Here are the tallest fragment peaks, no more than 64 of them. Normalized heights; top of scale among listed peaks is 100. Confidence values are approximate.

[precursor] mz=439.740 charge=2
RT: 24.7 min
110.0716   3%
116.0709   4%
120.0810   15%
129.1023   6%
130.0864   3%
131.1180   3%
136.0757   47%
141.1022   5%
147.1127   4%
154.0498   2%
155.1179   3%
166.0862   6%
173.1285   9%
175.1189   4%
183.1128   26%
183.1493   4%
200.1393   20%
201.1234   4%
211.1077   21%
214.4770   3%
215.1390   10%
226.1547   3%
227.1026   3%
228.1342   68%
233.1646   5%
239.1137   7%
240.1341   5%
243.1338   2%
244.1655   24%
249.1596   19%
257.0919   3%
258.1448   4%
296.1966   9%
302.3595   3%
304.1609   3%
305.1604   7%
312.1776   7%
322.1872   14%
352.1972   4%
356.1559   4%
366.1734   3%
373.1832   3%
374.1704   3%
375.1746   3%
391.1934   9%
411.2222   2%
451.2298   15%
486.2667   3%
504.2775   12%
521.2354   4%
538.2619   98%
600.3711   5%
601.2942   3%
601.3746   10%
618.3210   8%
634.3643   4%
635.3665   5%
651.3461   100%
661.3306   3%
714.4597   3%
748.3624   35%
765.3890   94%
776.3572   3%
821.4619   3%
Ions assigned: y1 at 166.0862 | y2 at 322.1872 | y3 at 451.2298 | y4 at 538.2619 | y5 at 651.3461 | y6 at 765.3890 | b2 at 228.1342 | y2-NH3 at 305.1604 | y4-NH3 at 521.2354 | y6-NH3 at 748.3624 | b2-NH3 at 211.1077 | b4-NH3 at 411.2222 | a2 at 200.1393 | IS-CO internal at 173.1285 | IS-H2O internal at 183.1128 | IS internal at 201.1234 | SER internal at 373.1832 | ISER internal at 486.2667 | Imm-F at 120.0810
Best match: INISERF
Probability correct: 99%
Next best: none
Modified residues: none
Monoisotopic mass: 877.4658 Da
Matched intensity: 66%
Bonds covered: 6 of 6
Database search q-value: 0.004
Protein match: Lpg1974 family pore-forming outer membrane protein (O6C86_10850, A0AAP3HGA8)
Termini: one end was not made by the enzyme
Order not shown by the fragments: none

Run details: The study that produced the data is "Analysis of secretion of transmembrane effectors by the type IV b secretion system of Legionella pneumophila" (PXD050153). The specimen is from Legionella pneumophila. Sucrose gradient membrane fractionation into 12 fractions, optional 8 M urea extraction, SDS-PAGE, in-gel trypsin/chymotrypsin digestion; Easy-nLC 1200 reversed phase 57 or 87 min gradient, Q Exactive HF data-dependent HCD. Enzyme used for proteolysis: trypsin. The fragmentation method was HCD.